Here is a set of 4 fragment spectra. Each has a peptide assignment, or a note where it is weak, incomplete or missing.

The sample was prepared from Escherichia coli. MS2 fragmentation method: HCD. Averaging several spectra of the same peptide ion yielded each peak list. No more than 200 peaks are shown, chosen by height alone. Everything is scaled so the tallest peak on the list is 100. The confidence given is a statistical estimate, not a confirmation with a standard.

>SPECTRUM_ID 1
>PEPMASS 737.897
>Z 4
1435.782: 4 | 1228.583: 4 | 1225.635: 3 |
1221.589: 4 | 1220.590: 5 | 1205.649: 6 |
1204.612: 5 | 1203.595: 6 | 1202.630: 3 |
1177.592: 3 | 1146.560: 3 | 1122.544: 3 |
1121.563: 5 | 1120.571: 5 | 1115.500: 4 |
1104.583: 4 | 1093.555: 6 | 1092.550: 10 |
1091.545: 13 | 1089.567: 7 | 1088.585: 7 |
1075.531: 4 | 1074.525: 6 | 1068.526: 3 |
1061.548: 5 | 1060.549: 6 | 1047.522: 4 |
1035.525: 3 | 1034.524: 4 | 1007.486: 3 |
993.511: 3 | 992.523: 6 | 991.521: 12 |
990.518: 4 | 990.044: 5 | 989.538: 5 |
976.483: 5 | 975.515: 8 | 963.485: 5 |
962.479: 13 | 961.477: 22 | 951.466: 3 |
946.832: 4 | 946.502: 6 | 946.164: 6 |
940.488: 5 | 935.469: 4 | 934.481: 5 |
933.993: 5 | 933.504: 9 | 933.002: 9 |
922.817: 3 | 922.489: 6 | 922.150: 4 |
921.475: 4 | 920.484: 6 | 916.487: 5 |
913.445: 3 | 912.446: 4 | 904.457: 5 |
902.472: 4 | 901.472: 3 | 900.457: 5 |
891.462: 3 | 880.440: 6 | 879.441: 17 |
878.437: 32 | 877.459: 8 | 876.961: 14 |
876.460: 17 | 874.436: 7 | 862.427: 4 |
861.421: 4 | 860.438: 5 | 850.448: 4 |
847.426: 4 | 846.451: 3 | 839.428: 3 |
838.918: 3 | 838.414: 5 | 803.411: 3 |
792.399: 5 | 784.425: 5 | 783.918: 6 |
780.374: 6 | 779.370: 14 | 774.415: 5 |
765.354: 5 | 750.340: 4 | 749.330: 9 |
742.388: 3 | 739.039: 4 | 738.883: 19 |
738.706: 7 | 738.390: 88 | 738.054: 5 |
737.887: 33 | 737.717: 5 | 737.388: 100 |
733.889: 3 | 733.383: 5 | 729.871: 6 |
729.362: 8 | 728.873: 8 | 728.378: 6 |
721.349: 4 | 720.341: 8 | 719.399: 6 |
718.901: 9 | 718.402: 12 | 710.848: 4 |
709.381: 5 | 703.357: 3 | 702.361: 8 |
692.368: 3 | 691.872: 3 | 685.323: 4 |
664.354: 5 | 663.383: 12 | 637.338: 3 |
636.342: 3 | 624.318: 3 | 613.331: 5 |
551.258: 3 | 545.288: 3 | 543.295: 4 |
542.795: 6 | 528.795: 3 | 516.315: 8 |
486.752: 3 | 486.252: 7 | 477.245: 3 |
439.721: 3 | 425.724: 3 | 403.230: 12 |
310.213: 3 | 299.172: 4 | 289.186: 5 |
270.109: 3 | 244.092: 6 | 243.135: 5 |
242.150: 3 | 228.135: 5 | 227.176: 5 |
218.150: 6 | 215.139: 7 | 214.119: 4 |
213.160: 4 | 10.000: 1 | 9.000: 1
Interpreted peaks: 477.245 = b8-H2O++; 486.252 = b8++; 486.752 = b8++ isotope; 542.795 = b9++; 543.295 = b9++ isotope; 613.331 = y10++; 691.872 = b12++; 692.368 = b12++ isotope; 709.381 = y12-H2O++; 718.402 = y12++; 718.901 = y12++ isotope; 719.399 = y12++ 2nd isotope; 733.383 = precursor-H2O++++; 737.887 = precursor++++; 742.388 = b6; 783.918 = y13++; 784.425 = y13++ isotope; 876.460 = y15++; 876.961 = y15++ isotope; 877.459 = y15++ 2nd isotope; 922.150 = y23+++; 922.489 = y23+++ isotope; 922.817 = y23+++ 2nd isotope; 933.002 = y16++; 933.504 = y16++ isotope; 933.993 = y16++ 2nd isotope; 934.481 = y16++ 3rd isotope; 975.515 = y8; 989.538 = y17++; 990.044 = y17++ isotope; 1088.585 = y9; 1225.635 = y10; 1435.782 = y12
Sequence: LAEKYHTQLLGQMPLHISLREDLDK [high]
Molecular formula: C131H214N36O39S
Calculated mass: 2947.5590 Da
Organism: Escherichia coli

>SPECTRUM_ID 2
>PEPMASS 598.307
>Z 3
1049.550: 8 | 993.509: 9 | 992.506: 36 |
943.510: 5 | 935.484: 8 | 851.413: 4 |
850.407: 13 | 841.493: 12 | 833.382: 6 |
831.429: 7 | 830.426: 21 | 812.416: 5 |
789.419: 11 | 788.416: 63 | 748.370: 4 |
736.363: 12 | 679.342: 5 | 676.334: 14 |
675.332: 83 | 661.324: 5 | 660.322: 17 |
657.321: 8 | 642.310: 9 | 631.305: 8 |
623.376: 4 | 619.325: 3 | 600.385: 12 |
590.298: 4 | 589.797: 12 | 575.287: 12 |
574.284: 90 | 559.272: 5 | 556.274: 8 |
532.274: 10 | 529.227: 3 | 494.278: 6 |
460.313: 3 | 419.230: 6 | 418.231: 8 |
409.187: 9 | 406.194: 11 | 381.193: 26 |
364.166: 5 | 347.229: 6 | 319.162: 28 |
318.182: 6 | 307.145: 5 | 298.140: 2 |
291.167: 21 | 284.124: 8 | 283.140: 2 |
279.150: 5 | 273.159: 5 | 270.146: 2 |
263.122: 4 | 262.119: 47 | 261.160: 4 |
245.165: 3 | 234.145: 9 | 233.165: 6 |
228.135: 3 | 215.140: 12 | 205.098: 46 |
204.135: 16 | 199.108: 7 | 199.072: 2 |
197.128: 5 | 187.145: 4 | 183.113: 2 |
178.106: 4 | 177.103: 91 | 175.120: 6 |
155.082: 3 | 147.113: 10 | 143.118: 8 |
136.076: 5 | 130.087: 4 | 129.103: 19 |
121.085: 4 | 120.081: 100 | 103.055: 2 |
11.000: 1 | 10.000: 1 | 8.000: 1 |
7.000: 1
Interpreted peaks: 120.081 = imm(F); 121.085 = imm(F) isotope; 129.103 = y1-H2O; 130.087 = y1-NH3; 147.113 = y1; 204.135 = y2; 319.162 = y3; 418.231 = y4; 532.274 = y5; 559.272 = b5; 642.310 = b6-H2O; 660.322 = b6; 661.324 = b6 isotope; 679.342 = y6; 736.363 = y7; 812.416 = b8-H2O; 830.426 = b8; 831.429 = b8 isotope; 833.382 = y8-NH3; 850.407 = y8; 851.413 = y8 isotope; 943.510 = b9
Sequence: KIDSDTLGLNGFNVN(+0.98)GK [very high]
Molecular formula: C77H125N21O28
Calculated mass: 1791.9003 Da

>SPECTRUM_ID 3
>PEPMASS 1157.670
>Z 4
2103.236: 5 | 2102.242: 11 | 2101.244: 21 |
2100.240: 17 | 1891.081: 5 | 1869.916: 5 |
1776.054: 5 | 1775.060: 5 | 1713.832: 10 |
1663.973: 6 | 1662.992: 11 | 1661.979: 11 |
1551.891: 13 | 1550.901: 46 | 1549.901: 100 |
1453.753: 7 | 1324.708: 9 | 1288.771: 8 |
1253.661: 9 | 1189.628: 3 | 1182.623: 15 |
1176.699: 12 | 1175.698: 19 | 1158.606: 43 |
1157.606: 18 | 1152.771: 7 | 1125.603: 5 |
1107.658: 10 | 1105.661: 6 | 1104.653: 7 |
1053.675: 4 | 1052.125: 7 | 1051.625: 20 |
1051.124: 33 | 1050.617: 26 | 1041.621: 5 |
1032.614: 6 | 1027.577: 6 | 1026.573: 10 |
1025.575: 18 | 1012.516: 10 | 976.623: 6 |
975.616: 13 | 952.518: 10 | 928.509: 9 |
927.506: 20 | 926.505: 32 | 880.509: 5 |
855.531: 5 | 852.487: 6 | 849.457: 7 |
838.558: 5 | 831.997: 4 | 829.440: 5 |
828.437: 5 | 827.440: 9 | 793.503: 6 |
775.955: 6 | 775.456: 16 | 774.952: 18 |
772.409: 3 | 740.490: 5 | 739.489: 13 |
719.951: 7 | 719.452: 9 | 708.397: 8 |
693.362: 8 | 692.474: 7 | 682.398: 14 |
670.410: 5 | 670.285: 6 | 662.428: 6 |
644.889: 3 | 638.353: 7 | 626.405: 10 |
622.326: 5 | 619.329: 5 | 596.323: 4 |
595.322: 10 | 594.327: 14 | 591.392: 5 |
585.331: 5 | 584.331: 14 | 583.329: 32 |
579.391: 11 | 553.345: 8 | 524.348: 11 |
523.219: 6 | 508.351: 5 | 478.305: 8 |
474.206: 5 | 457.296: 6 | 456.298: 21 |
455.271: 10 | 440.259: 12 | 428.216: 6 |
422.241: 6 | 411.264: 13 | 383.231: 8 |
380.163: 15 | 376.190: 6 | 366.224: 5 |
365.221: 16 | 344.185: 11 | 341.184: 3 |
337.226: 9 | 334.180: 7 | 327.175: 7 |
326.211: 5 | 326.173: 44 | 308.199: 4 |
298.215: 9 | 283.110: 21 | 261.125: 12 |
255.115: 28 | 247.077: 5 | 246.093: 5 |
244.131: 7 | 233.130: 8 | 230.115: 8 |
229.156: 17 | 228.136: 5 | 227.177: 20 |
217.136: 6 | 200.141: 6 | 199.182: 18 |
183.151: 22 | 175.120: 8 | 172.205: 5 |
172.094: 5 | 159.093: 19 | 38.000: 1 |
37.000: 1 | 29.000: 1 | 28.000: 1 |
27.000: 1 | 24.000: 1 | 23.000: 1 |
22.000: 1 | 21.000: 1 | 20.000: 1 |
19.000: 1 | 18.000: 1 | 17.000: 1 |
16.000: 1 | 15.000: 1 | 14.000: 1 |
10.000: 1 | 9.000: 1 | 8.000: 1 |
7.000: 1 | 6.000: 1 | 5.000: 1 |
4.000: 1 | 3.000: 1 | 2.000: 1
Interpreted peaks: 159.093 = imm(W); 175.120 = y1; 199.182 = a2; 227.177 = b2; 298.215 = b3; 326.173 = PID internal; 327.175 = PID internal isotope; 411.264 = y8-NH3++; 456.298 = y4; 457.296 = y4 isotope; 474.206 = NLMD internal; 508.351 = b5; 579.391 = b6; 626.405 = y6; 644.889 = y12++; 692.474 = b7; 739.489 = y7; 740.490 = y7 isotope; 774.952 = y14++; 775.456 = y14++ isotope; 775.955 = y14++ 2nd isotope; 838.558 = y8; 975.616 = y9; 976.623 = y9 isotope; 1041.621 = y19-H2O++; 1050.617 = y19++; 1051.124 = y19++ isotope; 1051.625 = y19++ 2nd isotope; 1052.125 = y19++ 3rd isotope; 1053.675 = b10; 1104.653 = y10; 1105.661 = y10 isotope; 1175.698 = y11; 1176.699 = y11 isotope; 1288.771 = y12; 1661.979 = y15; 1662.992 = y15 isotope; 1663.973 = y15 2nd isotope; 1775.060 = y16; 1776.054 = y16 isotope; 2100.240 = y19; 2101.244 = y19 isotope; 2102.242 = y19 2nd isotope; 2103.236 = y19 3rd isotope
Sequence: LIAPLALTIFVWVFLMNLMDLLPIDLLPYIAEHVLGLPALR [very high]
Molecular formula: C226H360N48O51S2
Calculated mass: 4626.6494 Da
Organism: Escherichia coli

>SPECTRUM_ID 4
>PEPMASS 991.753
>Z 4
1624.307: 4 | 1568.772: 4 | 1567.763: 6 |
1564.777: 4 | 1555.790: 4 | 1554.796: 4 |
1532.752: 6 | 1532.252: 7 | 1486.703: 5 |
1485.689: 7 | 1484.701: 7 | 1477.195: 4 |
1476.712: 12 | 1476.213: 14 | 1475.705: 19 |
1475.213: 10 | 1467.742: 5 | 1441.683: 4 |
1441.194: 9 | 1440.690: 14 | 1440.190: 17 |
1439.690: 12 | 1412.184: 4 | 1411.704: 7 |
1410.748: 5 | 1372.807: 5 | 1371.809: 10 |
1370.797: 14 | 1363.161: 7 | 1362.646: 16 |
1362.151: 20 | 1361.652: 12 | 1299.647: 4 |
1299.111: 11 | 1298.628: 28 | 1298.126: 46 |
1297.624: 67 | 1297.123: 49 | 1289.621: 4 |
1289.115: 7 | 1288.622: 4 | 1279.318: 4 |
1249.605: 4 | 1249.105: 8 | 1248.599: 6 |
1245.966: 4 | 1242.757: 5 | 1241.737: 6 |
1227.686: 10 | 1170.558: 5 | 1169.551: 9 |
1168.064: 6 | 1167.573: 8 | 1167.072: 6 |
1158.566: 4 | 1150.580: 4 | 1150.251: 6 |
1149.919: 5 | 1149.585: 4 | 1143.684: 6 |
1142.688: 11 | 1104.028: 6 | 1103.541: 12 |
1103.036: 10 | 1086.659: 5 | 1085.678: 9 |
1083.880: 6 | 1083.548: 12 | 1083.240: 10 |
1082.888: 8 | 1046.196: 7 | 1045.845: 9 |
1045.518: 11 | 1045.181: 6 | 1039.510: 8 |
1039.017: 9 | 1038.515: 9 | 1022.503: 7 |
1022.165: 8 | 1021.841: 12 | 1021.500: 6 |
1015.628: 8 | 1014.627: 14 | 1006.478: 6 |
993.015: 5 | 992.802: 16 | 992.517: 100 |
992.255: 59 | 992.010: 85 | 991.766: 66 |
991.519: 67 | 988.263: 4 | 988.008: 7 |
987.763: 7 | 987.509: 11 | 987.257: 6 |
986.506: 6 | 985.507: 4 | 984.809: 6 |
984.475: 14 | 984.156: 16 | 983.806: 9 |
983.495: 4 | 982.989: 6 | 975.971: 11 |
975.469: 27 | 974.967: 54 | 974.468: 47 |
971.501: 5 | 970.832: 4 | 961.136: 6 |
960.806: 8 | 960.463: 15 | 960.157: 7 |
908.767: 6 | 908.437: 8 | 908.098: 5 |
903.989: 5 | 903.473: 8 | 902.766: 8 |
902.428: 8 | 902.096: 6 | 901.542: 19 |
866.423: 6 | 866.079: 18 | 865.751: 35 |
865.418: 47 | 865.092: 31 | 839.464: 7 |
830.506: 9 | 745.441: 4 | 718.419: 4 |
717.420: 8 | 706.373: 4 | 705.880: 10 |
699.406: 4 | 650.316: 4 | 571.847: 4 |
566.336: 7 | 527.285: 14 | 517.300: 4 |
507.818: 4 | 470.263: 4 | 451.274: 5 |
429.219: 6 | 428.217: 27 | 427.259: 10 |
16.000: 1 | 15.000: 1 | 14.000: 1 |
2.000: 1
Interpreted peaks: 451.274 = b9++; 507.818 = b10++; 517.300 = b5; 571.847 = b12++; 699.406 = b7-H2O; 717.420 = b7; 718.419 = b7 isotope; 830.506 = b8; 901.542 = b9; 960.463 = y24+++; 960.806 = y24+++ isotope; 961.136 = y24+++ 2nd isotope; 974.468 = y16++; 974.967 = y16++ isotope; 975.469 = y16++ 2nd isotope; 975.971 = y16++ 3rd isotope; 987.257 = precursor-H2O++++; 987.509 = precursor-NH3++++; 987.763 = precursor-NH3++++ isotope; 988.008 = precursor-NH3++++ 2nd isotope; 988.263 = precursor-NH3++++ 3rd isotope; 991.766 = precursor++++; 992.010 = precursor++++ isotope; 992.255 = precursor++++ 2nd isotope; 992.517 = precursor++++ 3rd isotope; 1014.627 = b10; 1015.628 = b10 isotope; 1021.841 = y26+++; 1022.165 = y26+++ isotope; 1022.503 = y26+++ 2nd isotope; 1038.515 = y17++; 1039.017 = y17++ isotope; 1039.510 = y17++ 2nd isotope; 1085.678 = b11; 1103.036 = y18++; 1103.541 = y18++ isotope; 1104.028 = y18++ 2nd isotope; 1142.688 = b12; 1143.684 = b12 isotope; 1158.566 = y19-H2O++; 1279.318 = y34+++; 1288.622 = y21-H2O++; 1289.115 = y21-H2O++ isotope; 1289.621 = y21-H2O++ 2nd isotope; 1370.797 = b14; 1371.809 = b14 isotope; 1372.807 = b14 2nd isotope; 1475.213 = b27-NH3++; 1475.705 = b27-NH3++ isotope; 1476.213 = b27-NH3++ 2nd isotope; 1476.712 = b27-NH3++ 3rd isotope; 1532.252 = y26++; 1532.752 = y26++ isotope; 1567.763 = y27++; 1624.307 = y28++
Sequence: KTSSLSILAIAGVEPYQ(+0.98)EKPGEEYMNEAQLAHFRR [moderate]; alternatively KTSSLSILAIAGVEPYQEKPGEEYMN(+0.98)EAQLAHFRR [very low]
Positional isomers that this scan does not fully resolve.
Organism: Escherichia coli